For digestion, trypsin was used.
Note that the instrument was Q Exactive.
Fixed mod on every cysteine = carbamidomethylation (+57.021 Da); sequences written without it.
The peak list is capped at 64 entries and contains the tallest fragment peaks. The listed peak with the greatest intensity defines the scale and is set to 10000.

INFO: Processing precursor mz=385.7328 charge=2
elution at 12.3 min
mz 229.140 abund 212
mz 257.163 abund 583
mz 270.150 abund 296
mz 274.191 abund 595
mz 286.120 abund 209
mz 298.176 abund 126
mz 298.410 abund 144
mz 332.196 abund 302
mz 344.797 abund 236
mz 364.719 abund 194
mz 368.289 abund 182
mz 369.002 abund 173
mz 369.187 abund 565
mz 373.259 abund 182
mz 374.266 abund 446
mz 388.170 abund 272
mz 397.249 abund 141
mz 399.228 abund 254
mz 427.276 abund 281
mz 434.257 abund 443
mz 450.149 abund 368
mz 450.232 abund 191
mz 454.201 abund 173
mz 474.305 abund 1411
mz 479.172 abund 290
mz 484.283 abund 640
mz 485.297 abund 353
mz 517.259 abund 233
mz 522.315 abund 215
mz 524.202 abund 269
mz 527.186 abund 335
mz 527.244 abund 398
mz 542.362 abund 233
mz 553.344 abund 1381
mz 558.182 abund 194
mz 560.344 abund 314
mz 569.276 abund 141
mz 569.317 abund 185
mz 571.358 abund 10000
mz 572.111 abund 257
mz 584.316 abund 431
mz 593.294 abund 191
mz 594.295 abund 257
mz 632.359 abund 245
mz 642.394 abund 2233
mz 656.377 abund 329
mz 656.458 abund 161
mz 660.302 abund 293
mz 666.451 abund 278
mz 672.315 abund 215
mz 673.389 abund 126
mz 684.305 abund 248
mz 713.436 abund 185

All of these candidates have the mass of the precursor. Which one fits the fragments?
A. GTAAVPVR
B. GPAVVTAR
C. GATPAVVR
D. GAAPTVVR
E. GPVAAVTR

The answer is GAAPTVVR, option D. Matched fragment ions of the b and y series: 2 for A, 1 for B, 4 for C, 6 for D and 1 for E.

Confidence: 0.99
Assigned peaks:
mz,ion
229.140,y4-NH3++
257.163,y2-NH3+
274.191,y2+
298.176,PTV internal
373.259,y3+
397.249,PTVV internal
474.305,y4+
553.344,y5-H2O+
571.358,y5+
642.394,y6+
713.436,y7+